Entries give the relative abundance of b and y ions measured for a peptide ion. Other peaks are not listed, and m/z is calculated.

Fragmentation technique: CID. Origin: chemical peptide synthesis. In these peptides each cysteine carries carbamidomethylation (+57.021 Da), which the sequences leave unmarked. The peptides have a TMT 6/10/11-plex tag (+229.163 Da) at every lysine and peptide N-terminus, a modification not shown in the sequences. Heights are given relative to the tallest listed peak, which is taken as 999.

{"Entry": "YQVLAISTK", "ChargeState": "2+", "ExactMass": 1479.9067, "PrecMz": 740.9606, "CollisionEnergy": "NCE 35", "peaks": [[376.276, 270, "y1"], [393.234, 290, "b1"], [477.323, 250, "y2"], [521.292, 799, "b2"], [564.355, 999, "y3"], [620.361, 949, "b3"], [677.440, 649, "y4"], [733.445, 310, "b4"], [748.477, 410, "y5"], [804.482, 949, "b5"], [861.561, 899, "y6"], [917.566, 659, "b6"], [960.629, 460, "y7"], [1004.598, 190, "b7"], [1088.688, 390, "y8"], [1105.646, 20, "b8"]]}

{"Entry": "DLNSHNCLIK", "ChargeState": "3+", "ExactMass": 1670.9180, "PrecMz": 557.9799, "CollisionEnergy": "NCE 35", "peaks": [[345.197, 80, "b1"], [376.276, 879, "y1"], [381.741, 10, "y4^2"], [398.711, 250, "b5^2"], [438.762, 60, "y5^2"], [455.733, 789, "b6^2"], [458.281, 30, "b2"], [489.360, 999, "y2"], [507.292, 90, "y6^2"], [535.748, 959, "b7^2"], [550.808, 20, "y7^2"], [572.324, 120, "b3"], [592.290, 619, "b8^2"], [602.444, 490, "y3"], [648.832, 340, "b9^2"], [659.356, 270, "b4"], [664.371, 50, "y9^2"], [762.474, 470, "y4"], [796.415, 250, "b5"], [876.517, 280, "y5"], [910.458, 30, "b6"]]}

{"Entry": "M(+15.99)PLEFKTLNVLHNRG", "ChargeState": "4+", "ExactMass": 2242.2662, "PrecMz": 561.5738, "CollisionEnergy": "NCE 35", "peaks": [[232.140, 10, "y2"], [242.125, 150, "y4^2"], [298.667, 130, "y5^2"], [346.183, 170, "y3"], [348.201, 60, "y6^2"], [377.206, 240, "b1"], [405.222, 100, "y7^2"], [460.947, 30, "y10^3"], [461.764, 60, "y8^2"], [474.258, 60, "b2"], [483.242, 999, "y4"], [509.970, 130, "y11^3"], [512.288, 90, "y9^2"], [552.984, 50, "y12^3"], [587.342, 90, "b3"], [590.679, 20, "y13^3"], [596.326, 629, "y5"], [610.859, 500, "b6^2"], [623.030, 100, "y14^3"], [633.371, 90, "b12^3"], [661.383, 629, "b7^2"], [671.385, 80, "b13^3"], [690.917, 90, "y10^2"], [695.395, 230, "y6"], [716.385, 170, "b4"], [717.925, 300, "b8^2"], [764.451, 250, "y11^2"], [774.947, 739, "b9^2"], [809.438, 549, "y7"], [824.481, 629, "b10^2"], [828.973, 120, "y12^2"], [881.023, 110, "b11^2"], [922.522, 30, "y8"], [934.041, 30, "y14^2"], [1023.569, 20, "y9"]]}

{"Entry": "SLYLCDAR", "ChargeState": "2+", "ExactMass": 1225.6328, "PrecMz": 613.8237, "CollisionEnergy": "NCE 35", "peaks": [[175.119, 10, "y1"], [246.156, 539, "y2"], [317.202, 30, "b1"], [430.286, 50, "b2"], [521.214, 10, "y4"], [593.350, 190, "b3"], [634.298, 30, "y5"], [706.434, 100, "b4"], [797.361, 40, "y6"], [866.464, 40, "b5"], [910.445, 40, "y7"], [981.491, 999, "b6"], [1052.528, 50, "b7"]]}